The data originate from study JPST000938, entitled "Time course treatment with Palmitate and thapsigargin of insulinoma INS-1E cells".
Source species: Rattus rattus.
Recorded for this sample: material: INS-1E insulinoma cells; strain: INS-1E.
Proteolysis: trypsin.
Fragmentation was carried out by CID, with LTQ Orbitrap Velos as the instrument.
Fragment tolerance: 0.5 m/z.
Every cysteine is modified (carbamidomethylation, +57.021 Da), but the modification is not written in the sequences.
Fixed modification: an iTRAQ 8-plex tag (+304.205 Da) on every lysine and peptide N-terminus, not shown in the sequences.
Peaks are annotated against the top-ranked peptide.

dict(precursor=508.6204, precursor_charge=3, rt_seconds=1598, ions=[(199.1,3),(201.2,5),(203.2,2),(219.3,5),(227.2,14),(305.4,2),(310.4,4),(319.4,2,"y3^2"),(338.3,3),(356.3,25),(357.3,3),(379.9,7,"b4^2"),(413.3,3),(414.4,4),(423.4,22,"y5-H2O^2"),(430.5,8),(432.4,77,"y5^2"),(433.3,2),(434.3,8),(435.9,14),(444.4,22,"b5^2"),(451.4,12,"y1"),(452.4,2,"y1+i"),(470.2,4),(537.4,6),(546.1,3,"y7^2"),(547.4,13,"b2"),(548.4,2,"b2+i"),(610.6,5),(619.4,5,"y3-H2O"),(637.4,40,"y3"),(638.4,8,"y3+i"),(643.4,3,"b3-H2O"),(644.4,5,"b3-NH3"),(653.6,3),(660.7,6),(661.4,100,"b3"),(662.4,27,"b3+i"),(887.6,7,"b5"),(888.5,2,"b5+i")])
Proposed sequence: ELNPEEGK - 99%
PTMs: only the fixed ones | Mass error: -3.9 ppm | Share of listed intensity explained: 73% | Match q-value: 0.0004 | Measured neutral mass: 1522.839 Da | Order not fixed by the main ion series: E6-G7